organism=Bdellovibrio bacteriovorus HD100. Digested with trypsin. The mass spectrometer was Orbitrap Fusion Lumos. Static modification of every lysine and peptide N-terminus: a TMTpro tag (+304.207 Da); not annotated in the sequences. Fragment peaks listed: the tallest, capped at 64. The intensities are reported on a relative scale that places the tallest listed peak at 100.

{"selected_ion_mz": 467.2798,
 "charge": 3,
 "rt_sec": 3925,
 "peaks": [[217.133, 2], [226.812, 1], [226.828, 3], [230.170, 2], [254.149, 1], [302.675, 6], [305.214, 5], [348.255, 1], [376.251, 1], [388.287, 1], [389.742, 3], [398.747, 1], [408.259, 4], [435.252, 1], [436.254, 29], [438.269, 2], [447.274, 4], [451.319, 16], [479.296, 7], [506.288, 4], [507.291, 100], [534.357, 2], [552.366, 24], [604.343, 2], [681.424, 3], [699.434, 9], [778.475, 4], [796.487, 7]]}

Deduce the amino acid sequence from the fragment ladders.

The neutral mass is 1398.818 Da for the 3+ precursor at m/z 467.2798.

The y series is read from the C-terminus and starts from water plus a proton (19.018):
y1 451.319: +432.301 = K(+304.21)
y2 552.366: +101.047 = T
y3 699.434: +147.068 = F
y4 796.487: +97.053 = P
From the final y ion to the full peptide (MH+): 603.34 = a gap, not read here

The b series goes from the N-terminus, and its starting value is a proton (1.007):
b1 436.254: +435.247 = M with the terminal +304.21
b2 507.291: +71.037 = A
b3 604.343: +97.052 = P

The peptide in the match is MAPPFTK, at 1398.819 Da by calculation.

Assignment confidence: 99%
Interpreted peaks: whole tag = 305.21; y4-H2O²⁺ = 389.74; y4²⁺ = 398.75; a1 = 408.26; b1 = 436.25; y5-H2O²⁺ = 438.27; y5²⁺ = 447.27; y1 = 451.32; a2 = 479.30; b2 = 507.29; y2-H2O = 534.36; y2 = 552.37; b3 = 604.34; y3-H2O = 681.42; y3 = 699.43; y4-H2O = 778.48; y4 = 796.49